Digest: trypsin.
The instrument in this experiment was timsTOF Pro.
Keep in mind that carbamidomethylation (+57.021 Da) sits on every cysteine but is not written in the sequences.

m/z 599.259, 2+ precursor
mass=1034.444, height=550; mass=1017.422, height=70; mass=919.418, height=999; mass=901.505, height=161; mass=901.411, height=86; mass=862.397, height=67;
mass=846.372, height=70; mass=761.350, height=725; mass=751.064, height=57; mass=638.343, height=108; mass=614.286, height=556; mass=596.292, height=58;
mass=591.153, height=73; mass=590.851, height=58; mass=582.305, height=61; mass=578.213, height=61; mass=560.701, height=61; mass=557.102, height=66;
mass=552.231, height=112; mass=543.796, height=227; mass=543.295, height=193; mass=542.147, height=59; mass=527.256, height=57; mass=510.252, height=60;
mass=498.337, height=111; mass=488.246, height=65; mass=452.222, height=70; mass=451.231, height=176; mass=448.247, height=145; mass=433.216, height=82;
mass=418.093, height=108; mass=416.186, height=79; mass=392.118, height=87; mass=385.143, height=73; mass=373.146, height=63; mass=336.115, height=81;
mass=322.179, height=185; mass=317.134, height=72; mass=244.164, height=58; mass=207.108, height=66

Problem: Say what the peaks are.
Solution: [(336.115, "b3"), (433.216, "y3-H2O"), (614.286, "y4"), (761.350, "y5"), (862.397, "y6"), (901.411, "y7-H2O"), (919.418, "y7"), (1017.422, "y8-NH3"), (1034.444, "y8")]

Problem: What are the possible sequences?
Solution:
  YDGTFYEFR, almost certain

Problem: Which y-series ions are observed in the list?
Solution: y4, y5, y6, y7 and y8.

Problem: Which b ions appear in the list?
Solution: b3.

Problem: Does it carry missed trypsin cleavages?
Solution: Zero missed sites.